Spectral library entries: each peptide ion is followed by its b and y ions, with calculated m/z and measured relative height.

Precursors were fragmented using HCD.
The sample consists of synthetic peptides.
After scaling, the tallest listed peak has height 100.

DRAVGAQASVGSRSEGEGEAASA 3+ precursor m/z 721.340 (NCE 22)
pico 1207.519 intens. 3 [y13]
pico 1036.983 intens. 2 [b22++]
pico 993.467 intens. 100 [b21++]
pico 957.949 intens. 67 [b20++]
pico 955.496 intens. 2 [b10]
pico 922.430 intens. 72 [b19++]
pico 857.909 intens. 12 [b18++]
pico 856.427 intens. 3 [b9]
pico 829.398 intens. 36 [b17++]
pico 769.395 intens. 3 [b8]
pico 764.877 intens. 7 [b16++]
pico 736.366 intens. 30 [b15++]
pico 698.358 intens. 3 [b7]
pico 691.289 intens. 3 [y8]
pico 671.845 intens. 6 [b14++]
pico 634.268 intens. 1 [y7]
pico 628.329 intens. 13 [b13++]
pico 604.263 intens. 1 [y13++]
pico 570.299 intens. 1 [b6]
pico 550.278 intens. 1 [b12++]
pico 506.762 intens. 7 [b11++]
pico 505.225 intens. 4 [y6]
pico 478.251 intens. 7 [b10++]
pico 448.204 intens. 1 [y5]
pico 442.241 intens. 1 [b4]
pico 428.717 intens. 7 [b9++]
pico 385.201 intens. 6 [b8++]
pico 349.683 intens. 2 [b7++]
pico 319.161 intens. 6 [y4]
pico 248.124 intens. 11 [y3]
pico 177.087 intens. 53 [y2]

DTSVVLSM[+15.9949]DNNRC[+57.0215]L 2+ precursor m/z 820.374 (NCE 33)
pico 1423.667 intens. 2 [y12]
pico 1348.616 intens. 1 [b12]
pico 1336.635 intens. 2 [y11]
pico 1237.566 intens. 42 [y10]
pico 1138.498 intens. 76 [y9]
pico 1025.414 intens. 100 [y8]
pico 938.382 intens. 23 [y7]
pico 791.346 intens. 34 [y6]
pico 676.320 intens. 47 [y5]
pico 619.287 intens. 4 [y10++]
pico 615.335 intens. 5 [b6]
pico 569.753 intens. 8 [y9++]
pico 562.277 intens. 16 [y4]
pico 513.211 intens. 6 [y8++]
pico 502.251 intens. 43 [b5]
pico 469.695 intens. 2 [y7++]
pico 448.234 intens. 16 [y3]
pico 403.182 intens. 82 [b4]
pico 304.114 intens. 38 [b3]
pico 292.133 intens. 14 [y2]
pico 217.082 intens. 34 [b2]
pico 132.102 intens. 1 [y1]

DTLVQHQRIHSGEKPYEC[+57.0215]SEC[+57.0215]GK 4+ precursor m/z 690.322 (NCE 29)
pico 1129.429 intens. 33 [y9]
pico 1032.376 intens. 10 [y8]
pico 869.313 intens. 16 [y7]
pico 848.069 intens. 29 [y21+++]
pico 834.343 intens. 7 [y14++]
pico 822.410 intens. 9 [b7]
pico 815.426 intens. 21 [b14++]
pico 810.374 intens. 85 [y20+++]
pico 799.041 intens. 11 [b20+++]
pico 777.352 intens. 100 [y19+++]
pico 765.814 intens. 23 [y13++]
pico 756.027 intens. 9 [b19+++]
pico 751.379 intens. 11 [b13++]
pico 740.270 intens. 24 [y6]
pico 734.665 intens. 50 [y18+++]
pico 688.979 intens. 31 [y17+++]
pico 673.673 intens. 11 [b17+++]
pico 646.293 intens. 10 [y16+++]
pico 614.831 intens. 18 [b10++]
pico 580.240 intens. 13 [y5]
pico 576.304 intens. 15 [b15+++]
pico 565.218 intens. 40 [y9++]
pico 546.301 intens. 13 [b9++]
pico 489.759 intens. 7 [b8++]
pico 429.234 intens. 12 [b4]
pico 364.165 intens. 21 [y3]
pico 330.166 intens. 34 [b3]
pico 217.082 intens. 36 [b2]
pico 204.134 intens. 16 [y2]
pico 147.113 intens. 10 [y1]

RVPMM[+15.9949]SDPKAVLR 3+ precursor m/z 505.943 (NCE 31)
pico 1032.551 intens. 1 [y9]
pico 885.515 intens. 1 [y8]
pico 833.364 intens. 28 [b7]
pico 798.483 intens. 1 [y7]
pico 718.337 intens. 1 [b6]
pico 683.456 intens. 7 [y6]
pico 680.360 intens. 1 [y12++]
pico 671.354 intens. 1 [b12++]
pico 630.826 intens. 2 [y11++]
pico 614.812 intens. 1 [b11++]
pico 586.404 intens. 10 [y5]
pico 565.278 intens. 1 [b10++]
pico 516.779 intens. 1 [y9++]
pico 484.270 intens. 6 [b4]
pico 458.309 intens. 29 [y4]
pico 443.261 intens. 1 [y8++]
pico 417.186 intens. 1 [b7++]
pico 399.745 intens. 1 [y7++]
pico 387.271 intens. 4 [y3]
pico 359.672 intens. 1 [b6++]
pico 342.232 intens. 100 [y6++]
pico 316.156 intens. 2 [b5++]
pico 293.705 intens. 3 [y5++]
pico 288.203 intens. 1 [y2]
pico 256.177 intens. 3 [b2]
pico 177.118 intens. 1 [b3++]
pico 175.119 intens. 4 [y1]

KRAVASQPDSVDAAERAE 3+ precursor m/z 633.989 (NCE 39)
pico 1159.523 intens. 25 [y11]
pico 1062.470 intens. 18 [y10]
pico 1040.548 intens. 4 [b10]
pico 953.516 intens. 12 [b9]
pico 947.443 intens. 48 [y9]
pico 860.411 intens. 24 [y8]
pico 761.342 intens. 100 [y7]
pico 741.437 intens. 70 [b7]
pico 646.315 intens. 86 [y6]
pico 613.378 intens. 19 [b6]
pico 580.265 intens. 5 [y11++]
pico 575.278 intens. 36 [y5]
pico 526.346 intens. 19 [b5]
pico 520.778 intens. 4 [b10++]
pico 504.241 intens. 15 [y4]
pico 477.262 intens. 7 [b9++]
pico 455.309 intens. 10 [b4]
pico 381.175 intens. 4 [y7++]
pico 375.199 intens. 20 [y3]
pico 371.222 intens. 3 [b7++]
pico 307.193 intens. 4 [b6++]
pico 285.203 intens. 3 [b2]
pico 219.098 intens. 5 [y2]
pico 148.060 intens. 7 [y1]

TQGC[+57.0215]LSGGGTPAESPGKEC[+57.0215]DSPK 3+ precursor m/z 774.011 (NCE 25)
pico 1401.631 intens. 4 [y13]
pico 1104.499 intens. 3 [y10]
pico 1045.959 intens. 100 [y21++]
pico 1017.467 intens. 19 [y9]
pico 1017.449 intens. 19 [y20++]
pico 937.433 intens. 35 [y19++]
pico 919.394 intens. 3 [b10]
pico 880.891 intens. 78 [y18++]
pico 837.375 intens. 48 [y17++]
pico 808.865 intens. 10 [y16++]
pico 780.354 intens. 5 [y15++]
pico 751.843 intens. 2 [y14++]
pico 704.303 intens. 2 [b7]
pico 701.319 intens. 15 [y13++]
pico 647.282 intens. 3 [b6]
pico 560.250 intens. 10 [b5]
pico 552.753 intens. 8 [y10++]
pico 509.237 intens. 3 [y9++]
pico 447.166 intens. 10 [b4]
pico 331.198 intens. 7 [y3]
pico 287.135 intens. 9 [b3]
pico 244.166 intens. 3 [y2]
pico 230.114 intens. 44 [b2]

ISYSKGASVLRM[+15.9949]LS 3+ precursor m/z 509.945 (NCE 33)
pico 1164.641 intens. 7 [y11]
pico 1077.609 intens. 7 [y10]
pico 949.514 intens. 52 [y9]
pico 893.473 intens. 7 [b9]
pico 892.492 intens. 10 [y8]
pico 821.455 intens. 18 [y7]
pico 794.404 intens. 5 [b8]
pico 734.423 intens. 9 [y6]
pico 711.892 intens. 1 [b13++]
pico 707.872 intens. 100 [y13++]
pico 707.372 intens. 2 [b7]
pico 664.356 intens. 41 [y12++]
pico 655.350 intens. 21 [b12++]
pico 635.354 intens. 35 [y5]
pico 582.824 intens. 33 [y11++]
pico 581.833 intens. 3 [b11++]
pico 539.308 intens. 35 [y10++]
pico 522.270 intens. 18 [y4]
pico 451.219 intens. 1 [b4]
pico 366.169 intens. 2 [y3]
pico 318.181 intens. 1 [y5++]
pico 219.134 intens. 2 [y2]
pico 201.123 intens. 33 [b2]
pico 106.050 intens. 12 [y1]

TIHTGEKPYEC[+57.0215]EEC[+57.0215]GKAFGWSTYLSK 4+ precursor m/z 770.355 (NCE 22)
pico 1159.578 intens. 19 [y10]
pico 1156.504 intens. 18 [y19++]
pico 1107.977 intens. 4 [y18++]
pico 1097.980 intens. 3 [b19++]
pico 1088.541 intens. 23 [y9]
pico 1026.446 intens. 11 [y17++]
pico 995.935 intens. 3 [b17++]
pico 978.102 intens. 3 [b25+++]
pico 961.924 intens. 19 [y16++]
pico 960.417 intens. 9 [b16++]
pico 955.427 intens. 76 [y24+++]
pico 941.473 intens. 34 [y8]
pico 911.397 intens. 3 [b23+++]
pico 909.740 intens. 94 [y23+++]
pico 896.369 intens. 15 [b15++]
pico 884.451 intens. 14 [y7]
pico 881.909 intens. 8 [y15++]
pico 876.058 intens. 37 [y22+++]
pico 867.859 intens. 8 [b14++]
pico 857.051 intens. 5 [y21+++]
pico 857.042 intens. 5 [b22+++]
pico 823.360 intens. 4 [b21+++]
pico 817.388 intens. 15 [y14++]
pico 814.036 intens. 9 [y20+++]
pico 794.349 intens. 9 [b20+++]
pico 787.843 intens. 14 [b13++]
pico 771.338 intens. 49 [y19+++]
pico 767.405 intens. 13 [b7]
pico 752.866 intens. 22 [y13++]
pico 732.323 intens. 6 [b19+++]
pico 723.322 intens. 19 [b12++]
pico 713.315 intens. 30 [b18+++]
pico 698.372 intens. 24 [y6]
pico 672.851 intens. 7 [y12++]
pico 664.293 intens. 34 [b17+++]
pico 658.801 intens. 7 [b11++]
pico 644.340 intens. 4 [y11++]
pico 641.619 intens. 8 [y16+++]
pico 640.614 intens. 5 [b16+++]
pico 639.310 intens. 11 [b6]
pico 611.340 intens. 8 [y5]
pico 580.293 intens. 4 [y10++]
pico 578.785 intens. 13 [b10++]
pico 545.261 intens. 2 [y14+++]
pico 544.774 intens. 3 [y9++]
pico 514.264 intens. 9 [b9++]
pico 510.292 intens. 8 [y4]
pico 453.246 intens. 26 [b4]
pico 442.729 intens. 3 [y7++]
pico 432.732 intens. 5 [b8++]
pico 384.206 intens. 3 [b7++]
pico 352.198 intens. 100 [b3]
pico 347.229 intens. 13 [y3]
pico 234.145 intens. 39 [y2]
pico 215.139 intens. 27 [b2]
pico 147.113 intens. 16 [y1]